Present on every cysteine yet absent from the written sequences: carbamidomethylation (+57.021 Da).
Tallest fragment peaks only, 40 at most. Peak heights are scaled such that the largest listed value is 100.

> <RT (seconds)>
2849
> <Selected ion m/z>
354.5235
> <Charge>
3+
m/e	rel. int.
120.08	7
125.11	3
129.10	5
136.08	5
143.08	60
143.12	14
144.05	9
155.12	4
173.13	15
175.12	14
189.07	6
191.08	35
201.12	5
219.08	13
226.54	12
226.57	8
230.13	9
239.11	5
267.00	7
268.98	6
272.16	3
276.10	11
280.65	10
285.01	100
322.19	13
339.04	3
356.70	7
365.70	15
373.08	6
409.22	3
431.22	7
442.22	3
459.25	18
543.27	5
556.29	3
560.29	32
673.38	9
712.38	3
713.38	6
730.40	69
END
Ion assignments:
175.12: y1 +R
322.19: y2 +F
459.25: y3 +H
230.13: y3^2
560.29: y4 +T
280.65: y4^2
673.38: y5 +L
730.40: y6 +G
365.70: y6^2
431.22: y7^2 +M
201.12: b2 +LS
442.22: y3-17
543.27: y4-17
712.38: y6-18
713.38: y6-17
356.70: y6-18^2
173.13: a2
189.07: int(MG)
191.08: int(SM-28)
219.08: int(SM)
239.11: int(TH)
272.16: int(GLT)
276.10: int(SMG)
409.22: int(GLTH)
120.08: immonium F
Ranked matches: {"LSMGLTHFR": 0.99}
Elemental formula: C47H76N14O12S | Calculated mass: 1060.5488 Da | Precursor error: -0.1 ppm | Bonds covered: 7 of 8 | Measured neutral mass: 1060.549 Da | Order not shown by the fragments: L1-S2

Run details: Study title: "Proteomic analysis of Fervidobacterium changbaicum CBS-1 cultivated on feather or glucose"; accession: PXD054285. The sample is from Fervidobacterium changbaicum. Sample conditions: strain: CBS-1; genome: CP026721. The protein sample was treated with trypsin for digestion. The experiment used Orbitrap Exploris 480 as its mass spectrometer.